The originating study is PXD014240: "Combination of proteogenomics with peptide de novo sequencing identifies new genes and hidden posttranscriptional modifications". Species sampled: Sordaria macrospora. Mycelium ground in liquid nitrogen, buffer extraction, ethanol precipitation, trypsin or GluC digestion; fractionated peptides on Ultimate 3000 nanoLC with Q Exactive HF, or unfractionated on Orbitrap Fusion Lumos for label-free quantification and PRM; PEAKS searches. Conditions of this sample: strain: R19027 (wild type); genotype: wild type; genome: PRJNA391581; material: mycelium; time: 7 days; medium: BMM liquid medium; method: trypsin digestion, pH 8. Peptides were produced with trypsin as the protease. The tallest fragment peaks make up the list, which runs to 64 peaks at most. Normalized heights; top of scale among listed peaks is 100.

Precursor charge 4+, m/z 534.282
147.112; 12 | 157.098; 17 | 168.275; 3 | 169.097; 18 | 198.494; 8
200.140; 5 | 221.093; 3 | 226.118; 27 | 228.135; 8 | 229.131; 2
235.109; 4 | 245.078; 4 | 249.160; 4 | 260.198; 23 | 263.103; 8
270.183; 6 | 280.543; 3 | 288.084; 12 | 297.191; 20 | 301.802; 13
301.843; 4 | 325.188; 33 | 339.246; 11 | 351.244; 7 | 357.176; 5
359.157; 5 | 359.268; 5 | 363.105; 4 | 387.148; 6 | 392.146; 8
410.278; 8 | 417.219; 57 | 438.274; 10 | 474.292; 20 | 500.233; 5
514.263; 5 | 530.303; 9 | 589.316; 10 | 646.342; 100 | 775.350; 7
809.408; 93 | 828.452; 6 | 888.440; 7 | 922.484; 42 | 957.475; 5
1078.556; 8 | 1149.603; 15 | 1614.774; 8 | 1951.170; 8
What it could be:
1) GVFDELNLPAGVLYGDDVLK (prob. 0.99)
Formula: C98H152N22O31; Explained intensity: 69%; Backbone bonds with an ion: 12 of 19; From protein: Fructose-bisphosphate aldolase (SMACR_08213, A0A8S8ZDL3); Residues: 2-21; Taxon: Sordaria macrospora; Stretches of unproven order: G1-V2, F3-N7, A10-V12
Peak identities: y1 (147.112), b2 (157.098), PA internal (169.097), LN-CO internal (200.140), YG internal (221.093), PAG internal (226.118), LN internal (228.135), FD-CO internal (235.109), DE internal (245.078), y2 (260.198), FD internal (263.103), GDD internal (288.084), NLP internal (325.188), ELN internal (357.176), y3 (359.268), GDDV internal (387.148), FDE internal (392.146), y4 (474.292), y5 (589.316), y6 (646.342), b7 (775.350), y7 (809.408), b8 (888.440), y8 (922.484), y11 (1149.603)